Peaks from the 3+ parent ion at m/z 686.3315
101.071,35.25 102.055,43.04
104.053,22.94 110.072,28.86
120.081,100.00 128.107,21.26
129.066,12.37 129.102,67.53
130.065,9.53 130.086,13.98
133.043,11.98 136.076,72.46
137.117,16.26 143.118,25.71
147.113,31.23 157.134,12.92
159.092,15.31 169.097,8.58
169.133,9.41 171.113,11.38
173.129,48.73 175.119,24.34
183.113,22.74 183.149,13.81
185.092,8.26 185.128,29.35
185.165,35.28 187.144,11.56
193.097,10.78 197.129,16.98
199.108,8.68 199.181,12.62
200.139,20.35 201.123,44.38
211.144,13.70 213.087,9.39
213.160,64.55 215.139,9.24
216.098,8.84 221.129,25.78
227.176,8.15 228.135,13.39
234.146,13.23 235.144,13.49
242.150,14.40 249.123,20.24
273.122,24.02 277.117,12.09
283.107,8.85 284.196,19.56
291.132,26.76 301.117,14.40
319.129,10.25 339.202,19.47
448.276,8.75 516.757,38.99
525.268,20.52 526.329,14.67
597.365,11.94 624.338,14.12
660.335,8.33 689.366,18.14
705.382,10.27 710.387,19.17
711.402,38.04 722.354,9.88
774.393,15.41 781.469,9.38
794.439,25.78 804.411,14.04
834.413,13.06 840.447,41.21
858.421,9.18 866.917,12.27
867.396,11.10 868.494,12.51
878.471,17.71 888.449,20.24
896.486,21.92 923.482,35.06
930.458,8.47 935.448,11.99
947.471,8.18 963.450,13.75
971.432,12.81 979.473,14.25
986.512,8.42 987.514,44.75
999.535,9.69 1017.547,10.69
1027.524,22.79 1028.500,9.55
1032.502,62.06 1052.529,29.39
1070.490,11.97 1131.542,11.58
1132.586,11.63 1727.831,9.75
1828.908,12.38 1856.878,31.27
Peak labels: 185.128 -> y1; 284.196 -> y2; 526.329 -> y4; 597.365 -> y5; 711.402 -> y6; 840.447 -> y7; 987.514 -> y8; 1727.831 -> y14; 1856.878 -> y15; 979.473 -> y16^2; 201.123 -> b2; 971.432 -> b8; 1070.490 -> b9; 947.471 -> y16-CH4SO^2; 183.113 -> b2-H2O; 173.129 -> a2; 102.055 -> imm E; 104.053 -> imm M; 120.081 -> imm F
Rank 1: VTEDEM(ox)K(+8)NVFENALEVR(+10)
Match confidence: fairly confident, 90%
Also possible: n/a
Error: -8.5 ppm; Backbone bonds with an ion: 11 of 16; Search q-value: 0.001; Taxon: Gallus gallus; Observed mass: 2055.973 Da; Residues the ladder does not order: D4-N8, L14-E15

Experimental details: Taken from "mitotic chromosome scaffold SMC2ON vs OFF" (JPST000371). Material from Gallus gallus was analysed. The sample: material: mitotic chromosome scaffold; silac mix: SMC2 on versus SMC2 off. The proteins had been digested by trypsin. Data acquired on LTQ Orbitrap Velos.